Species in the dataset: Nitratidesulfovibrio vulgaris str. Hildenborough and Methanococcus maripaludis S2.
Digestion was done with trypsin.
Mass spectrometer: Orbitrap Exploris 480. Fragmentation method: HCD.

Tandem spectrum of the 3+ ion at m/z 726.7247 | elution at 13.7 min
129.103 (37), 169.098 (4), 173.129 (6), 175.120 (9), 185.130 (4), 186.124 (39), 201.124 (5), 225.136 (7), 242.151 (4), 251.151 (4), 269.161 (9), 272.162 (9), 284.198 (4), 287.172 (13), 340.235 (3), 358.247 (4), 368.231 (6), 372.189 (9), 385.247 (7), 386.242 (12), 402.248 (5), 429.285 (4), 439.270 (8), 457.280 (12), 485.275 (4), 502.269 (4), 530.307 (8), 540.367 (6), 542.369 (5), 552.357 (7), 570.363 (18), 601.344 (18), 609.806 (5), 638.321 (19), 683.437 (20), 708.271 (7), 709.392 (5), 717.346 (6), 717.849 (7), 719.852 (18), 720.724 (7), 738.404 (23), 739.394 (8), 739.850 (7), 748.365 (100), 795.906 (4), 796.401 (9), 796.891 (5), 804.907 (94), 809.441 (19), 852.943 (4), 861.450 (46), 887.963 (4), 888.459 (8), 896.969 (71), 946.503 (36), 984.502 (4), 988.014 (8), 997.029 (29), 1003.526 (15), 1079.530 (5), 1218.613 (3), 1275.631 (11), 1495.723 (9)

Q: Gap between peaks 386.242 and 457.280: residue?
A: Observed 71.038, residue mass 71.037, matched to alanine (A).

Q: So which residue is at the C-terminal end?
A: Arginine [R].

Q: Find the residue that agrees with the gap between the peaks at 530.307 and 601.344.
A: Measured gap 71.037 versus residue mass 71.037: a match to alanine (A).

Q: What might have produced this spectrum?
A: GKTVAIIGYGSQGHAHAQNLR
Conf.: 0.99
Alternatives: n/a

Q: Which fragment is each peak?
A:
y1	175.120
y3	402.248
y4	530.307
y5	601.344
y6	738.404
y7	809.441
y8	946.503
y9	1003.526
y9^2+	502.269
y11	1218.613
y11^2+	609.806
y12	1275.631
y12^2+	638.321
y13^2+	719.852
y14	1495.723
y14^2+	748.365
y15^2+	804.907
y16^2+	861.450
y17^2+	896.969
y19^2+	997.029
b2	186.124
b3	287.172
b4	386.242
b5	457.280
b6	570.363
y14-NH3^2+	739.850
y15-H2O^2+	795.906
y15-NH3^2+	796.401
y16-NH3^2+	852.943
y17-H2O^2+	887.963
y17-NH3^2+	888.459
y19-H2O^2+	988.014
b2-NH3	169.098
b3-H2O	269.161
b4-H2O	368.231
b5-H2O	439.270
b6-H2O	552.357
a4	358.247
a5	429.285
a6	542.369
prec-H2O^3+	720.724
internal TV-CO	173.129
internal AI	185.130
internal TV	201.124
internal TVA	272.162
internal VAI	284.198
internal TVAI	385.247

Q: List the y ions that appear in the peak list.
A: y1, y3, y4, y5, y6, y7, y8, y9, y11, y12, y13, y14, y15, y16, y17 and y19.

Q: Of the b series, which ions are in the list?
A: b2, b3, b4, b5 and b6.

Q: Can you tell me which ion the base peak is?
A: m/z 748.365 is due to y14^2+, that is, the last 14 residues (GYGSQGHAHAQNLR), charge 2+.

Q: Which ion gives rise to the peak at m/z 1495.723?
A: Identity of m/z 1495.723: y14 - the last 14 residues (GYGSQGHAHAQNLR), charge 1+.